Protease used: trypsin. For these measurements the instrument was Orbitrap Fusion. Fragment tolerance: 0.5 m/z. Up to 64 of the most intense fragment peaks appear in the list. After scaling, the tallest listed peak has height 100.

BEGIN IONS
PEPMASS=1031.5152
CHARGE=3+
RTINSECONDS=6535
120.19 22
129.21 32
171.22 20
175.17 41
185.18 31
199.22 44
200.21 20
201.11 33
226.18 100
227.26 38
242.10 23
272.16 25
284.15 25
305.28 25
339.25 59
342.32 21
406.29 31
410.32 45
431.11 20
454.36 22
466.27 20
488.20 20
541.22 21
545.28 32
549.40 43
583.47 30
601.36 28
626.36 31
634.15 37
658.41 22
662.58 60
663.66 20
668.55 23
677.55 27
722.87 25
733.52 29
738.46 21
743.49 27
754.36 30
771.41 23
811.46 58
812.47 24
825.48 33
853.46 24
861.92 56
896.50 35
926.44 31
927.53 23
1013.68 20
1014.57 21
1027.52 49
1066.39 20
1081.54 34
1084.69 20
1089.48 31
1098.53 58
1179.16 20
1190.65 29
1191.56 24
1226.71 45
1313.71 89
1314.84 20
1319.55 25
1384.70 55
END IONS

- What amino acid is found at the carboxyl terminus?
  It is lysine (K).

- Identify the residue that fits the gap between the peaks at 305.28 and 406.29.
  The difference is 101.01, which corresponds to threonine (T), residue mass 101.05.

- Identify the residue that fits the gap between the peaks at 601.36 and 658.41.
  The observed gap, 57.05, agrees with the residue mass of glycine (G), 57.02.

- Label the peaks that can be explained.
  305.28 is y3 | 406.29 is y4 | 626.36 is y6 | 754.36 is y8 | 811.46 is y9 | 926.44 is y10 | 1089.48 is y11 | 545.28 is y11++ | 1190.65 is y12 | 1319.55 is y13 | 342.32 is b3 | 601.36 is b6 | 658.41 is b7 | 771.41 is b8 | 1084.69 is b11 | 129.21 is y1-H2O | 199.22 is a2 | 120.19 is F immonium | 812.47 is y9 13C | 927.53 is y10 13C | 1191.56 is y12 13C

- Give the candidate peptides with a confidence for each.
  LIDSGDGLIVTVTSIAAFETYDGGAGYTSAK
Assignment confidence: 99%
Not ruled out: none found